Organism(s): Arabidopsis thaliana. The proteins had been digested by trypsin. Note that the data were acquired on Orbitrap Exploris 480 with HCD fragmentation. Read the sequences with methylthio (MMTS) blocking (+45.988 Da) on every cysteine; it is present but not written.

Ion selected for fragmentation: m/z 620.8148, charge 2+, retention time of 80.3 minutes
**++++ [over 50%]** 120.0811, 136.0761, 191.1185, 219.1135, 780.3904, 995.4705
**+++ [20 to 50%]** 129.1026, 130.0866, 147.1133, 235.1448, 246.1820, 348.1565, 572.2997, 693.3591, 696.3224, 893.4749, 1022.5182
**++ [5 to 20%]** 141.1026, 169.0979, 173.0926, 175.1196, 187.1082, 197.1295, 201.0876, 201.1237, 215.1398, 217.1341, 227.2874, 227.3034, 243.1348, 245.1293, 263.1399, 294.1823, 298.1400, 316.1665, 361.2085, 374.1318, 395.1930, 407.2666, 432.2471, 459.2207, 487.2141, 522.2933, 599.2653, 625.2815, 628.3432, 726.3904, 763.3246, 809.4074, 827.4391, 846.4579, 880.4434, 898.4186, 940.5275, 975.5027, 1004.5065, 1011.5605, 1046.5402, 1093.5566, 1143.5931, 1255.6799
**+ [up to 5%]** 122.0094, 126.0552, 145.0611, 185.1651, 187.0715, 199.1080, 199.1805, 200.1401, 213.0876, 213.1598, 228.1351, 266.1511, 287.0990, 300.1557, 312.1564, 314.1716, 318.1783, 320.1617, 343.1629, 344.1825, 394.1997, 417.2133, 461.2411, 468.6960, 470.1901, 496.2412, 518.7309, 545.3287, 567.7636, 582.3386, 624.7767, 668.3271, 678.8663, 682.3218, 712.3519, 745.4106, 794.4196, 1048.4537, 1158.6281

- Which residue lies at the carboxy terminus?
  Lysine, i.e. K.

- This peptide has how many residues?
  Residue count: 11.

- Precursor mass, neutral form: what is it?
  Taking the proton mass 1.00728 off the m/z and then multiplying by 2 gives 1239.615 Da.

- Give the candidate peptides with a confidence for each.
  FAELSGNDIFK, probability 99%

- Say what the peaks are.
  F immonium 120.0811
b2 219.1135
a2 191.1185
y7 780.3904
y1 147.1133
y1-18 129.1026
y8 893.4749
b3 348.1565
y9 1022.5182
y1-17 130.0866
y6 693.3591
y2 294.1823
internal-SGND 374.1318
y10 1093.5566
y9-18 1004.5065
y3 407.2666
y4 522.2933
internal-AEL 314.1716
internal-NDI 343.1629
a3 320.1617
internal-GND 287.0990
b4 461.2411